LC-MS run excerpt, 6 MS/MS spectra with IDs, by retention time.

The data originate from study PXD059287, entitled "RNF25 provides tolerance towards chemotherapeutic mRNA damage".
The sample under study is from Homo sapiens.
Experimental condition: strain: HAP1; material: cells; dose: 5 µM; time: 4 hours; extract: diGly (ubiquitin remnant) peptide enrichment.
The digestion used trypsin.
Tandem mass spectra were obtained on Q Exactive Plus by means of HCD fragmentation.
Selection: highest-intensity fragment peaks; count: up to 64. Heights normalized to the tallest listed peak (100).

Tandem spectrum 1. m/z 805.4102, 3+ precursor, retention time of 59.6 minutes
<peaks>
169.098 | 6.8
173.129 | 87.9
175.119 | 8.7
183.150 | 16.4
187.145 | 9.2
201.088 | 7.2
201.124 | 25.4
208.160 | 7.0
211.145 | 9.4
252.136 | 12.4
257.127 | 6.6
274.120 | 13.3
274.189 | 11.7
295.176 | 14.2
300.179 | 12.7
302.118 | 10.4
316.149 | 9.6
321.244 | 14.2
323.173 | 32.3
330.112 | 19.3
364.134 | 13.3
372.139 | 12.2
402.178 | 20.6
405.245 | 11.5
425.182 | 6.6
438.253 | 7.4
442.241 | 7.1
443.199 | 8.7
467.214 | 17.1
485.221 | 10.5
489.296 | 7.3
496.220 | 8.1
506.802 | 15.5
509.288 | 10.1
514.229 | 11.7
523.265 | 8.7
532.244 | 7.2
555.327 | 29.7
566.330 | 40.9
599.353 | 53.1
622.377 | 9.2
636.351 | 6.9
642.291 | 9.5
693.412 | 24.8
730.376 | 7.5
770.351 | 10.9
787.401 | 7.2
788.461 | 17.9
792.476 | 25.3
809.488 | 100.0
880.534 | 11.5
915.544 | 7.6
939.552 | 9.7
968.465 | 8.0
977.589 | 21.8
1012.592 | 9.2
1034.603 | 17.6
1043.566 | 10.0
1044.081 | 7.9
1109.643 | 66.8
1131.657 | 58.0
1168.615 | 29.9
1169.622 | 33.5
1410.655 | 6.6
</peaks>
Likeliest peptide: TC[+125.0477]IAQQQGGAAEPGPAPIPVEVR (prob. 0.90)
Marked peaks:
<peaks>
169.098 | 6.8 "internal-PA"
173.129 | 87.9 "none"
175.119 | 8.7 "y1"
183.150 | 16.4 "internal-PI-CO"
187.145 | 9.2 "none"
201.088 | 7.2 "internal-AE"
201.124 | 25.4 "none"
208.160 | 7.0 "none"
211.145 | 9.4 "internal-PI"
252.136 | 12.4 "internal-PGP"
257.127 | 6.6 "internal-QQ"
274.120 | 13.3 "none"
274.189 | 11.7 "y2"
295.176 | 14.2 "none"
300.179 | 12.7 "y5 2+"
302.118 | 10.4 "a2"
316.149 | 9.6 "none"
321.244 | 14.2 "none"
323.173 | 32.3 "internal-PGPA"
330.112 | 19.3 "b2"
364.134 | 13.3 "none"
372.139 | 12.2 "none"
402.178 | 20.6 "none"
405.245 | 11.5 "y7 2+"
425.182 | 6.6 "b3-H2O"
438.253 | 7.4 "none"
442.241 | 7.1 "none"
443.199 | 8.7 "b3"
467.214 | 17.1 "none"
485.221 | 10.5 "none"
489.296 | 7.3 "y9 2+"
496.220 | 8.1 "b4-H2O"
506.802 | 15.5 "none"
509.288 | 10.1 "y10-NH3 2+"
514.229 | 11.7 "b4"
523.265 | 8.7 "none"
532.244 | 7.2 "none"
555.327 | 29.7 "none"
566.330 | 40.9 "y11 2+"
599.353 | 53.1 "y5"
622.377 | 9.2 "none"
636.351 | 6.9 "none"
642.291 | 9.5 "b5"
693.412 | 24.8 "none"
730.376 | 7.5 "none"
770.351 | 10.9 "b6"
787.401 | 7.2 "none"
788.461 | 17.9 "none"
792.476 | 25.3 "y7-NH3"
809.488 | 100.0 "y7"
880.534 | 11.5 "y8"
915.544 | 7.6 "none"
939.552 | 9.7 "none"
968.465 | 8.0 "none"
977.589 | 21.8 "y9"
1012.592 | 9.2 "none"
1034.603 | 17.6 "y10"
1043.566 | 10.0 "none"
1044.081 | 7.9 "none"
1109.643 | 66.8 "none"
1131.657 | 58.0 "y11"
1168.615 | 29.9 "none"
1169.622 | 33.5 "none"
1410.655 | 6.6 "none"
</peaks>

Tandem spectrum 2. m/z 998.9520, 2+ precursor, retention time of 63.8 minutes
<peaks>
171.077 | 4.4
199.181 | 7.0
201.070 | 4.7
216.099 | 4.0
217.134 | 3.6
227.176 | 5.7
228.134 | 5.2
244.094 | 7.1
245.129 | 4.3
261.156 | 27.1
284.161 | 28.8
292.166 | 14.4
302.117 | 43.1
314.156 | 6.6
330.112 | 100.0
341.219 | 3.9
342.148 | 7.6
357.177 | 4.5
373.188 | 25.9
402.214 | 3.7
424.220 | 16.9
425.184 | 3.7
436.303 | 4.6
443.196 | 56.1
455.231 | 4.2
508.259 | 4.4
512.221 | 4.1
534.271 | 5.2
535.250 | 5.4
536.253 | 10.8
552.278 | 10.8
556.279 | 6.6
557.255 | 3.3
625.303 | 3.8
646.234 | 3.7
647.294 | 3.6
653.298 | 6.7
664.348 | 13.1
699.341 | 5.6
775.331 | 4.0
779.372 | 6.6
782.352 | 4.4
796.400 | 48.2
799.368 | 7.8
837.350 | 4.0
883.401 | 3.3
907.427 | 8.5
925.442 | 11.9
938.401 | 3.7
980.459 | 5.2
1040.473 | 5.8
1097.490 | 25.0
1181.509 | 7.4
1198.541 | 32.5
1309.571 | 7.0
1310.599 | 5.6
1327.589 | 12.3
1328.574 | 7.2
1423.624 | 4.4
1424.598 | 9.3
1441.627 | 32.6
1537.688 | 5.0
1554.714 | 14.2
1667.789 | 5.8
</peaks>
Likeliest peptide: TC[+125.0477]LLNETGDEPFQYKN (prob. 0.90)
Marked peaks:
<peaks>
171.077 | 4.4 "none"
199.181 | 7.0 "internal-LL-CO"
201.070 | 4.7 "none"
216.099 | 4.0 "internal-NE-CO"
217.134 | 3.6 "internal-PF-CO"
227.176 | 5.7 "internal-LL"
228.134 | 5.2 "internal-LN"
244.094 | 7.1 "internal-NE"
245.129 | 4.3 "internal-PF"
261.156 | 27.1 "y2"
284.161 | 28.8 "none"
292.166 | 14.4 "internal-YK"
302.117 | 43.1 "a2"
314.156 | 6.6 "internal-C[+125.0477]L-CO"
330.112 | 100.0 "b2"
341.219 | 3.9 "internal-LLN"
342.148 | 7.6 "internal-C[+125.0477]L"
357.177 | 4.5 "internal-LNE"
373.188 | 25.9 "internal-PFQ"
402.214 | 3.7 "none"
424.220 | 16.9 "y3"
425.184 | 3.7 "b3-H2O"
436.303 | 4.6 "none"
443.196 | 56.1 "b3"
455.231 | 4.2 "internal-C[+125.0477]LL"
508.259 | 4.4 "none"
512.221 | 4.1 "y8-NH3 2+"
534.271 | 5.2 "y4-H2O"
535.250 | 5.4 "y4-NH3"
536.253 | 10.8 "internal-PFQY"
552.278 | 10.8 "y4"
556.279 | 6.6 "b4"
557.255 | 3.3 "none"
625.303 | 3.8 "none"
646.234 | 3.7 "none"
647.294 | 3.6 "none"
653.298 | 6.7 "b5-NH3"
664.348 | 13.1 "internal-PFQYK"
699.341 | 5.6 "y5"
775.331 | 4.0 "none"
779.372 | 6.6 "y6-NH3"
782.352 | 4.4 "none"
796.400 | 48.2 "y6"
799.368 | 7.8 "b6"
837.350 | 4.0 "none"
883.401 | 3.3 "none"
907.427 | 8.5 "y7-H2O"
925.442 | 11.9 "y7"
938.401 | 3.7 "none"
980.459 | 5.2 "none"
1040.473 | 5.8 "y8"
1097.490 | 25.0 "y9"
1181.509 | 7.4 "y10-NH3"
1198.541 | 32.5 "y10"
1309.571 | 7.0 "y11-H2O"
1310.599 | 5.6 "none"
1327.589 | 12.3 "y11"
1328.574 | 7.2 "none"
1423.624 | 4.4 "y12-H2O"
1424.598 | 9.3 "y12-NH3"
1441.627 | 32.6 "y12"
1537.688 | 5.0 "y13-NH3"
1554.714 | 14.2 "y13"
1667.789 | 5.8 "y14"
</peaks>

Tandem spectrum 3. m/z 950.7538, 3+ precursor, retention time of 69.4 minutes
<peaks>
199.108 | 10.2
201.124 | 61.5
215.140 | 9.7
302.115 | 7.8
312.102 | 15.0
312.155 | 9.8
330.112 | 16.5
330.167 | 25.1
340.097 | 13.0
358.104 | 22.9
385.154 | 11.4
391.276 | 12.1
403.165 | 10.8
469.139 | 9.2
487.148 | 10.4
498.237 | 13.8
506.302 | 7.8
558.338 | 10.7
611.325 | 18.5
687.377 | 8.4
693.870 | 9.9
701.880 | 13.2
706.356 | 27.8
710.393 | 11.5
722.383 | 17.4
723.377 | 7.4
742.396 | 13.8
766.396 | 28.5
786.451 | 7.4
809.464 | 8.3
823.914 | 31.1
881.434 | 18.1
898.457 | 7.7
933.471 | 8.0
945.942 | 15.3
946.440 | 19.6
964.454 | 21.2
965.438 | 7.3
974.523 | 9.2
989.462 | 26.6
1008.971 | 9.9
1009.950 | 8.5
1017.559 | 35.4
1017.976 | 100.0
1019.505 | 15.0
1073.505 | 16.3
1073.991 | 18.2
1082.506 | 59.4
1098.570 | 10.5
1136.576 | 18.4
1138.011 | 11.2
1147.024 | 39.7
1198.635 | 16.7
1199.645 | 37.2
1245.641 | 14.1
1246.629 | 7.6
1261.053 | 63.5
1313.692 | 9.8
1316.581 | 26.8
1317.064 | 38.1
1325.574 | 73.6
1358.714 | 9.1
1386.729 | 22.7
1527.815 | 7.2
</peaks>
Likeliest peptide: TVEC[+125.0477]EEGSEDDESLREMVELAAQR (prob. 0.90)
Marked peaks:
<peaks>
199.108 | 10.2 "none"
201.124 | 61.5 "b2"
215.140 | 9.7 "none"
302.115 | 7.8 "none"
312.102 | 15.0 "none"
312.155 | 9.8 "b3-H2O"
330.112 | 16.5 "none"
330.167 | 25.1 "b3"
340.097 | 13.0 "none"
358.104 | 22.9 "none"
385.154 | 11.4 "none"
391.276 | 12.1 "none"
403.165 | 10.8 "none"
469.139 | 9.2 "internal-EC[+125.0477]E-H2O"
487.148 | 10.4 "internal-EC[+125.0477]E"
498.237 | 13.8 "none"
506.302 | 7.8 "none"
558.338 | 10.7 "y5"
611.325 | 18.5 "none"
687.377 | 8.4 "y6"
693.870 | 9.9 "none"
701.880 | 13.2 "y12 2+"
706.356 | 27.8 "none"
710.393 | 11.5 "none"
722.383 | 17.4 "none"
723.377 | 7.4 "none"
742.396 | 13.8 "none"
766.396 | 28.5 "y13 2+"
786.451 | 7.4 "y7"
809.464 | 8.3 "none"
823.914 | 31.1 "y14 2+"
881.434 | 18.1 "y15 2+"
898.457 | 7.7 "none"
933.471 | 8.0 "none"
945.942 | 15.3 "y16 2+"
946.440 | 19.6 "y16 2+ iso1"
964.454 | 21.2 "none"
965.438 | 7.3 "none"
974.523 | 9.2 "none"
989.462 | 26.6 "y17 2+"
1008.971 | 9.9 "y18-H2O 2+"
1009.950 | 8.5 "none"
1017.559 | 35.4 "none"
1017.976 | 100.0 "y18 2+"
1019.505 | 15.0 "none"
1073.505 | 16.3 "y19-H2O 2+"
1073.991 | 18.2 "y19-NH3 2+"
1082.506 | 59.4 "y19 2+"
1098.570 | 10.5 "none"
1136.576 | 18.4 "none"
1138.011 | 11.2 "y20-H2O 2+"
1147.024 | 39.7 "y20 2+"
1198.635 | 16.7 "none"
1199.645 | 37.2 "none"
1245.641 | 14.1 "none"
1246.629 | 7.6 "none"
1261.053 | 63.5 "y21 2+"
1313.692 | 9.8 "none"
1316.581 | 26.8 "y22-H2O 2+"
1317.064 | 38.1 "y22-NH3 2+"
1325.574 | 73.6 "y22 2+"
1358.714 | 9.1 "none"
1386.729 | 22.7 "none"
1527.815 | 7.2 "none"
</peaks>

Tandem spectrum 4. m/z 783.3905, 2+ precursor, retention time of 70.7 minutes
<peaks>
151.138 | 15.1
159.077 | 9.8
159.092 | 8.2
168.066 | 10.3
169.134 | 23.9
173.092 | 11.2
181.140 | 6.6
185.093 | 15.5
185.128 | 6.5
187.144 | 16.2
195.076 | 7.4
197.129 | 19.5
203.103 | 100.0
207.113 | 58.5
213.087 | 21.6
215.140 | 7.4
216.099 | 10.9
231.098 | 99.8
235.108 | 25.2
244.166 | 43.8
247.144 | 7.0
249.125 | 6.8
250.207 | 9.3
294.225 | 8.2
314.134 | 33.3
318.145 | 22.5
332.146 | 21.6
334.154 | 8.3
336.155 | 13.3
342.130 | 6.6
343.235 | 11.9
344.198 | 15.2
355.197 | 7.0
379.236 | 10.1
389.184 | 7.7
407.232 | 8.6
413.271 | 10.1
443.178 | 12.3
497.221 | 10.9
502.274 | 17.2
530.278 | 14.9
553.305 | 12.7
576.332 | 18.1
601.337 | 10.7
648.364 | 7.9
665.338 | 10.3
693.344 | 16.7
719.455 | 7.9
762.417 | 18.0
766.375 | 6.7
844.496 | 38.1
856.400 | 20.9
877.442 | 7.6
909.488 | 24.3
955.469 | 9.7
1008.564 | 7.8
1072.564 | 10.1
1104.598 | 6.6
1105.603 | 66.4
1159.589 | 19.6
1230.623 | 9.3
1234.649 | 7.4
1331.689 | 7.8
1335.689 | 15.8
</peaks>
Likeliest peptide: SFTASC[+125.0477]PVSAFVPK (prob. 0.90)
Marked peaks:
<peaks>
151.138 | 15.1 "none"
159.077 | 9.8 "none"
159.092 | 8.2 "none"
168.066 | 10.3 "none"
169.134 | 23.9 "none"
173.092 | 11.2 "none"
181.140 | 6.6 "none"
185.093 | 15.5 "none"
185.128 | 6.5 "none"
187.144 | 16.2 "none"
195.076 | 7.4 "none"
197.129 | 19.5 "none"
203.103 | 100.0 "none"
207.113 | 58.5 "a2"
213.087 | 21.6 "none"
215.140 | 7.4 "none"
216.099 | 10.9 "none"
231.098 | 99.8 "none"
235.108 | 25.2 "b2"
244.166 | 43.8 "y2"
247.144 | 7.0 "none"
249.125 | 6.8 "none"
250.207 | 9.3 "none"
294.225 | 8.2 "none"
314.134 | 33.3 "none"
318.145 | 22.5 "b3-H2O"
332.146 | 21.6 "none"
334.154 | 8.3 "none"
336.155 | 13.3 "b3"
342.130 | 6.6 "none"
343.235 | 11.9 "y3"
344.198 | 15.2 "internal-FVP"
355.197 | 7.0 "internal-PVSA"
379.236 | 10.1 "none"
389.184 | 7.7 "b4-H2O"
407.232 | 8.6 "none"
413.271 | 10.1 "none"
443.178 | 12.3 "none"
497.221 | 10.9 "none"
502.274 | 17.2 "none"
530.278 | 14.9 "none"
553.305 | 12.7 "none"
576.332 | 18.1 "none"
601.337 | 10.7 "internal-PVSAFV"
648.364 | 7.9 "y6"
665.338 | 10.3 "none"
693.344 | 16.7 "none"
719.455 | 7.9 "none"
762.417 | 18.0 "none"
766.375 | 6.7 "none"
844.496 | 38.1 "y8"
856.400 | 20.9 "none"
877.442 | 7.6 "none"
909.488 | 24.3 "none"
955.469 | 9.7 "none"
1008.564 | 7.8 "none"
1072.564 | 10.1 "y9"
1104.598 | 6.6 "none"
1105.603 | 66.4 "none"
1159.589 | 19.6 "y10"
1230.623 | 9.3 "y11"
1234.649 | 7.4 "none"
1331.689 | 7.8 "y12"
1335.689 | 15.8 "none"
</peaks>

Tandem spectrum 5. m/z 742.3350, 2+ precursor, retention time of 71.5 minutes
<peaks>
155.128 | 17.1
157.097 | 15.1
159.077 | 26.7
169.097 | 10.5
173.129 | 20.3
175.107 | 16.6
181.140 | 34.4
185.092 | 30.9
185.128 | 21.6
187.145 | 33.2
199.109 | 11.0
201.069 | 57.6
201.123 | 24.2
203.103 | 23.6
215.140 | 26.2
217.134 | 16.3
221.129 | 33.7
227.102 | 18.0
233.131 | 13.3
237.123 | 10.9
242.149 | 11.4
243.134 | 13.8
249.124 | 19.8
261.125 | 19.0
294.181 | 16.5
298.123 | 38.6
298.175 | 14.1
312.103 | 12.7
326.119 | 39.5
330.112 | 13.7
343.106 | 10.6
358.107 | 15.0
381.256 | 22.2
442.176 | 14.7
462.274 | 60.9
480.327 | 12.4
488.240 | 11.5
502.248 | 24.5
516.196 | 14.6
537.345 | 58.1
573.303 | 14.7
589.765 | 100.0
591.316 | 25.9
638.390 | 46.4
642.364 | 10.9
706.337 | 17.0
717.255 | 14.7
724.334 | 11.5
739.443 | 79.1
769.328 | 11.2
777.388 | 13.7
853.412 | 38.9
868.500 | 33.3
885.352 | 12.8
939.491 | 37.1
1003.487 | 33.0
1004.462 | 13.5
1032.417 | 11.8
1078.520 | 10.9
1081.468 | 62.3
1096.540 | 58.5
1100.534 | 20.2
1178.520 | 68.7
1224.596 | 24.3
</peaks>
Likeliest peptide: SAFPC[+125.0477]FDEPAFK (prob. 0.90)
Marked peaks:
<peaks>
155.128 | 17.1 "none"
157.097 | 15.1 "none"
159.077 | 26.7 "b2"
169.097 | 10.5 "none"
173.129 | 20.3 "none"
175.107 | 16.6 "none"
181.140 | 34.4 "none"
185.092 | 30.9 "none"
185.128 | 21.6 "none"
187.145 | 33.2 "none"
199.109 | 11.0 "none"
201.069 | 57.6 "none"
201.123 | 24.2 "none"
203.103 | 23.6 "none"
215.140 | 26.2 "none"
217.134 | 16.3 "none"
221.129 | 33.7 "none"
227.102 | 18.0 "none"
233.131 | 13.3 "none"
237.123 | 10.9 "none"
242.149 | 11.4 "none"
243.134 | 13.8 "none"
249.124 | 19.8 "none"
261.125 | 19.0 "none"
294.181 | 16.5 "y2"
298.123 | 38.6 "none"
298.175 | 14.1 "none"
312.103 | 12.7 "none"
326.119 | 39.5 "none"
330.112 | 13.7 "none"
343.106 | 10.6 "none"
358.107 | 15.0 "none"
381.256 | 22.2 "none"
442.176 | 14.7 "none"
462.274 | 60.9 "y4"
480.327 | 12.4 "none"
488.240 | 11.5 "none"
502.248 | 24.5 "none"
516.196 | 14.6 "none"
537.345 | 58.1 "none"
573.303 | 14.7 "y5-H2O"
589.765 | 100.0 "y9 2+"
591.316 | 25.9 "y5"
638.390 | 46.4 "none"
642.364 | 10.9 "none"
706.337 | 17.0 "y6"
717.255 | 14.7 "internal-PC[+125.0477]FDE"
724.334 | 11.5 "none"
739.443 | 79.1 "none"
769.328 | 11.2 "none"
777.388 | 13.7 "none"
853.412 | 38.9 "y7"
868.500 | 33.3 "none"
885.352 | 12.8 "none"
939.491 | 37.1 "none"
1003.487 | 33.0 "none"
1004.462 | 13.5 "none"
1032.417 | 11.8 "none"
1078.520 | 10.9 "none"
1081.468 | 62.3 "y8"
1096.540 | 58.5 "none"
1100.534 | 20.2 "none"
1178.520 | 68.7 "y9"
1224.596 | 24.3 "none"
</peaks>

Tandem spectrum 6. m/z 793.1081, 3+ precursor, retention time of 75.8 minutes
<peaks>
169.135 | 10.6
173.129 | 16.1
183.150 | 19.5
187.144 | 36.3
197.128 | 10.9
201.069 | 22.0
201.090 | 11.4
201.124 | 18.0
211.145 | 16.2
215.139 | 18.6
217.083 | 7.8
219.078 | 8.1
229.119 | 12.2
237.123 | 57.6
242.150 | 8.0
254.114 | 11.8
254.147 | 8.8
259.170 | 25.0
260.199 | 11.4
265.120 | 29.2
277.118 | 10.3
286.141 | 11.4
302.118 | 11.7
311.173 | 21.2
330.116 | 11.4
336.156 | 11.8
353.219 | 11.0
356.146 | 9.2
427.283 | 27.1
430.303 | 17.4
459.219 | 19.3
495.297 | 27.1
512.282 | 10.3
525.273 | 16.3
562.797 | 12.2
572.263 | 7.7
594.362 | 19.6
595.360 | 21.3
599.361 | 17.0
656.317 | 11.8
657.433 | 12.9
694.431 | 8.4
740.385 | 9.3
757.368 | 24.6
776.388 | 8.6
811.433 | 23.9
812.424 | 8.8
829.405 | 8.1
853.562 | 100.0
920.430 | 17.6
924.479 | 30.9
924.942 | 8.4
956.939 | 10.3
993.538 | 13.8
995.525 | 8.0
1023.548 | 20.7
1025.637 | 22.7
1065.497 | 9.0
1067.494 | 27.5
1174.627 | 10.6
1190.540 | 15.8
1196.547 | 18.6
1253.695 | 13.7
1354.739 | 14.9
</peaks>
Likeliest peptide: [+42.0106]-ASEK[+114.0429]PLAAVTC[+125.0477]TAPVNIAVIK (prob. 0.90)
Marked peaks:
<peaks>
169.135 | 10.6 "none"
173.129 | 16.1 "none"
183.150 | 19.5 "none"
187.144 | 36.3 "none"
197.128 | 10.9 "none"
201.069 | 22.0 "none"
201.090 | 11.4 "b2"
201.124 | 18.0 "none"
211.145 | 16.2 "none"
215.139 | 18.6 "none"
217.083 | 7.8 "none"
219.078 | 8.1 "none"
229.119 | 12.2 "none"
237.123 | 57.6 "none"
242.150 | 8.0 "internal-AAV"
254.114 | 11.8 "none"
254.147 | 8.8 "none"
259.170 | 25.0 "none"
260.199 | 11.4 "y2"
265.120 | 29.2 "none"
277.118 | 10.3 "none"
286.141 | 11.4 "none"
302.118 | 11.7 "none"
311.173 | 21.2 "internal-PVN"
330.116 | 11.4 "none"
336.156 | 11.8 "none"
353.219 | 11.0 "internal-PLAA"
356.146 | 9.2 "none"
427.283 | 27.1 "y8 2+"
430.303 | 17.4 "y4"
459.219 | 19.3 "internal-SEK[+114.0429]"
495.297 | 27.1 "internal-PVNIA"
512.282 | 10.3 "b9 2+"
525.273 | 16.3 "none"
562.797 | 12.2 "b10 2+"
572.263 | 7.7 "b4"
594.362 | 19.6 "internal-PVNIAV"
595.360 | 21.3 "none"
599.361 | 17.0 "none"
656.317 | 11.8 "none"
657.433 | 12.9 "y6"
694.431 | 8.4 "none"
740.385 | 9.3 "none"
757.368 | 24.6 "none"
776.388 | 8.6 "none"
811.433 | 23.9 "none"
812.424 | 8.8 "none"
829.405 | 8.1 "none"
853.562 | 100.0 "y8"
920.430 | 17.6 "none"
924.479 | 30.9 "b8"
924.942 | 8.4 "none"
956.939 | 10.3 "none"
993.538 | 13.8 "none"
995.525 | 8.0 "none"
1023.548 | 20.7 "b9"
1025.637 | 22.7 "y10"
1065.497 | 9.0 "none"
1067.494 | 27.5 "none"
1174.627 | 10.6 "none"
1190.540 | 15.8 "none"
1196.547 | 18.6 "none"
1253.695 | 13.7 "y11"
1354.739 | 14.9 "y12"
</peaks>